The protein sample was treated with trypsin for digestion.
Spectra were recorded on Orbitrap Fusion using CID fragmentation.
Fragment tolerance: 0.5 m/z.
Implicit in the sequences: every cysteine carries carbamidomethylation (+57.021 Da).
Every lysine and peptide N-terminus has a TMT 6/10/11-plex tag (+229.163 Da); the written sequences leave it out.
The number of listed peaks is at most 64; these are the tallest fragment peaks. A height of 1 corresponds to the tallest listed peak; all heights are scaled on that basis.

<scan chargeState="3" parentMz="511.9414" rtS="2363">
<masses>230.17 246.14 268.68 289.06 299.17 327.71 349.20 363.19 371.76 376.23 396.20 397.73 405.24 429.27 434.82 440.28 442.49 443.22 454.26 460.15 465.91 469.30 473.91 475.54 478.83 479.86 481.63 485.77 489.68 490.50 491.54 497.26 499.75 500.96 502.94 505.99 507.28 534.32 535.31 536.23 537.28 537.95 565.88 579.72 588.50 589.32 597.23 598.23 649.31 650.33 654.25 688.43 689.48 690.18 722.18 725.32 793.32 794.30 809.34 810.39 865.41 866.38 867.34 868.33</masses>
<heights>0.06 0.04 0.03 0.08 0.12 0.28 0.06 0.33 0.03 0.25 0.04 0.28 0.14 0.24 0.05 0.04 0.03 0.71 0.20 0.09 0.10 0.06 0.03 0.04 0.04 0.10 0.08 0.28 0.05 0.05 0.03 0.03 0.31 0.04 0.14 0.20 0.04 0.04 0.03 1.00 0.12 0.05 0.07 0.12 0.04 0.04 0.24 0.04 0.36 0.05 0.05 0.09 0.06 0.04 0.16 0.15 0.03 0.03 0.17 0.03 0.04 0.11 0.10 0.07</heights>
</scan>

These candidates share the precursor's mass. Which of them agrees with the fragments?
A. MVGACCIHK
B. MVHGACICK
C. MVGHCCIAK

It is B, MVHGACICK.

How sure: 99%
Fragment ions:
y1	376.23
y2	536.23
y3	649.31
y4	809.34
y4++	405.24
y6++	469.30
b2	460.15
b3	597.23
b3++	299.17
b4	654.25
b4++	327.71
b5	725.32
b5++	363.19
b6++	443.22
b7++	499.75
b8++	579.72
p-H2O+++	505.99
y2 13C	537.28
b3 13C	598.23
y3 13C	650.33
y4 13C	810.39